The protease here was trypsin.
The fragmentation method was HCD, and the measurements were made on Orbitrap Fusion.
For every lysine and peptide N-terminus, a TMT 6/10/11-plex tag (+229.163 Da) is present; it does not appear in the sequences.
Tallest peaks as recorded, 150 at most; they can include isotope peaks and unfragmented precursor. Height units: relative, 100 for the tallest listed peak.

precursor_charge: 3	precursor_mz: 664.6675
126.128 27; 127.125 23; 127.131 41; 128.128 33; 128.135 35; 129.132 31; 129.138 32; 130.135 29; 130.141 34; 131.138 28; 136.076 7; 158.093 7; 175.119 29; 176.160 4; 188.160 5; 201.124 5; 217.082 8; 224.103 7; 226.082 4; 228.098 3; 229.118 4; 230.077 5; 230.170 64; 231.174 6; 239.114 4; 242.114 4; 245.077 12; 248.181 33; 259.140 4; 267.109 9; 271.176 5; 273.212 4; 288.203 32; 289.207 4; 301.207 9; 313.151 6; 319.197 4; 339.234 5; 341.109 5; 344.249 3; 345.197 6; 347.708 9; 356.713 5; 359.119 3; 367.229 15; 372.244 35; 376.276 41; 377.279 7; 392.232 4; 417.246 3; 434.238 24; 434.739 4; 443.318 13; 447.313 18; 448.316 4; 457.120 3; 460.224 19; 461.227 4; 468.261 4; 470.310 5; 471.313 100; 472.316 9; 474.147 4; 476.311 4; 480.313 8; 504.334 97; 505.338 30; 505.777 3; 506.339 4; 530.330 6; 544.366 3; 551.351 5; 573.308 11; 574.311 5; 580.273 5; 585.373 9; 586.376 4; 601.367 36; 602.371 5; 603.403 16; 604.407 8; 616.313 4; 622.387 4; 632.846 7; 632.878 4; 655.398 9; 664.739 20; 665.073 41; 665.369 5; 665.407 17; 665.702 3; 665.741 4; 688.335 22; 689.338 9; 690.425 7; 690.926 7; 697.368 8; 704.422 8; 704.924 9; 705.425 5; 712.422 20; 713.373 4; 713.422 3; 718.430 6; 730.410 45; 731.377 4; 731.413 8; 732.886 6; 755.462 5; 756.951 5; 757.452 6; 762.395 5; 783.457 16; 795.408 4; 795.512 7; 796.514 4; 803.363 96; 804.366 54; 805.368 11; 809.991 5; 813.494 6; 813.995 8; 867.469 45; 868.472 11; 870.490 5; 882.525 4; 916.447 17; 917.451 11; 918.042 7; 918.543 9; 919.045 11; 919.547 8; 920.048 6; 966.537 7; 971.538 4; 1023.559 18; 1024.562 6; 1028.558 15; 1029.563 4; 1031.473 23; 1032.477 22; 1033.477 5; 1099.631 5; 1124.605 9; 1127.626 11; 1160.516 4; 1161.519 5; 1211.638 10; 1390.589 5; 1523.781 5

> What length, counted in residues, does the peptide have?
A total of 14 residues.

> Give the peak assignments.
126.128  reporter
127.125  reporter
127.131  reporter
128.128  reporter
128.135  reporter
129.132  reporter
129.138  reporter
130.135  reporter
130.141  reporter
131.138  reporter
230.170  intact tag
231.174  intact tag M+1
341.109  internal DEN-H2O
345.197  b1
359.119  internal DEN
376.276  y1
377.279  y1 M+1
447.313  y2
448.316  y2 M+1
460.224  b2
461.227  b2 M+1
474.147  internal DEND
504.334  y3
505.338  y3 M+1
506.339  y3 M+2
573.308  b3
574.311  b3 M+1
603.403  y4
604.407  y4 M+1
688.335  b4
689.338  b4 M+1
718.430  y5
803.363  b5
804.366  b5 M+1
805.368  b5 M+2
916.447  b6
917.451  b6 M+1
1031.473  b7
1032.477  b7 M+1
1033.477  b7 M+2
1160.516  b8
1161.519  b8 M+1

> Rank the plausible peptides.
{"DDLDDIDENDVGAK": "99%"}
Looks chimeric with: AAVPSGASTGVHEALELR [z=3] - y1 175.119, y2 288.203, b2 372.244, y3 417.246, b3 471.313, y4 530.330, y5 601.367, b5 655.398, b6 712.422, y6 730.410, b7 783.457, y7 867.469, b8 870.490, y8 966.537, b9 971.538, y9 1023.559, b10 1028.558, y10 1124.605, b11 1127.626, y11 1211.638, y15 1523.781